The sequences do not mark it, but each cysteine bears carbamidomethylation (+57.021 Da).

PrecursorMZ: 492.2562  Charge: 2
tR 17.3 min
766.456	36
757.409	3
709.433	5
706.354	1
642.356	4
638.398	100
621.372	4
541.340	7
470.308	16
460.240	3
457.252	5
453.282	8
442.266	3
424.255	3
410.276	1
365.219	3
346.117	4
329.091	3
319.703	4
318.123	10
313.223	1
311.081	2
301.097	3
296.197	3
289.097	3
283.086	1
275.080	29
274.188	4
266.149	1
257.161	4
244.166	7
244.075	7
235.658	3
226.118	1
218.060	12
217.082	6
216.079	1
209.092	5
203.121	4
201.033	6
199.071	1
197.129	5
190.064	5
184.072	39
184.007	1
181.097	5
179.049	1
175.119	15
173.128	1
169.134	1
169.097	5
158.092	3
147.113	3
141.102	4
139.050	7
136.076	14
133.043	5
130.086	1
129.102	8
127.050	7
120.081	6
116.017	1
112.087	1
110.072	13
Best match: GCGAPAPVVR (firm)
Mods: only the fixed ones; Monoisotopic mass: 982.5018 Da; Precursor error: -4.1 ppm; Matched intensity: 62%; Bond coverage: 7 of 9; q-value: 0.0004; Species: Homo sapiens; Precursor neutral mass: 982.498 Da; Specificity: one end was not made by the enzyme
Fragment assignments: 112.087 is imm(R-17); 133.043 is imm(C(cam)); 141.102 is int AP-28; 158.092 is y_1-17; 169.097 is int AP; 169.134 is int PV-28; 175.119 is y_1; 190.064 is a_2; 197.129 is int PV; 218.060 is b_2; 226.118 is int GAP; 257.161 is y_2-17; 266.149 is int PAP; 274.188 is y_2; 275.080 is b_3; 289.097 is int CGA; 296.197 is int PVV; 318.123 is a_4; 319.703 is y_6^2+; 346.117 is b_4; 365.219 is int PAPV; 453.282 is y_4-17; 470.308 is y_4; 541.340 is y_5; 621.372 is y_6-17; 638.398 is y_6; 709.433 is y_7; 766.456 is y_8

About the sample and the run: Material from Homo sapiens was analysed. The sample: material: sputum. The sample was digested using trypsin. Mass spectrometer used: Q Exactive HF.